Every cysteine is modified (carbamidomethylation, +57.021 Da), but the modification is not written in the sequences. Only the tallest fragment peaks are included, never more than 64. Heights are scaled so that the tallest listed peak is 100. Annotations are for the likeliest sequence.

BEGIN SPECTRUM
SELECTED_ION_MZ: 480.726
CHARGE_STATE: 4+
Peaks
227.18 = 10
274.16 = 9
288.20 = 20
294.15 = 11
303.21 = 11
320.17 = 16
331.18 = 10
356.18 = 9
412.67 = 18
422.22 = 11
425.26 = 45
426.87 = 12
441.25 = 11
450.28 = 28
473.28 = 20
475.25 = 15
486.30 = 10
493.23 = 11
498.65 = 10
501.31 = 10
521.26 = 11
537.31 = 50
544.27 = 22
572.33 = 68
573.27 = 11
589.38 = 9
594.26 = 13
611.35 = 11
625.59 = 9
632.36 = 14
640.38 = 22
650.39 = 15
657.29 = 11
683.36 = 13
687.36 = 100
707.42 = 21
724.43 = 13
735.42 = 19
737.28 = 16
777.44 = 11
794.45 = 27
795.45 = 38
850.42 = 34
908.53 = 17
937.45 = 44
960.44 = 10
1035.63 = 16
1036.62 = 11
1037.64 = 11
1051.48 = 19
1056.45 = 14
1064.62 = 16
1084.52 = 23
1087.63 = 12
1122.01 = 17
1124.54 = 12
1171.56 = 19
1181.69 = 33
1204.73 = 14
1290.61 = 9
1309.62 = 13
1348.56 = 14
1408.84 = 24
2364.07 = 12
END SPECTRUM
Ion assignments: 288.20 -> y2; 425.26 -> y3; 572.33 -> y4; 687.36 -> y5; 850.42 -> y6; 937.45 -> y7; 1084.52 -> y8; 1171.56 -> y9; 1348.56 -> b11; 1290.61 -> y10-18; 960.44 -> precursor^2
Shortlist:
1. DLM(ox)HVHSFSYDFHLR (0.99)
PTMs: oxidation on M3; Theoretical neutral mass: 1918.8785 Da; Explained intensity: 32%; Bond coverage: 8 of 14; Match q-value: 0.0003; Observed mass: 1918.875 Da; Order not shown by the fragments: D1-H6, L14-R15

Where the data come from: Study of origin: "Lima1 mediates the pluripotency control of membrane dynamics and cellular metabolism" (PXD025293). The sample material stems from Mus musculus. Sample details: treatment: proximity-dependent biotinylation of Lima1 interactors; extract: anti-biotin antibody enrichment of biotinylated peptides. The protease used was trypsin. The instrument was timsTOF Pro. Processing: isotope clusters collapsed and converted to charge 1; other peaks left as measured.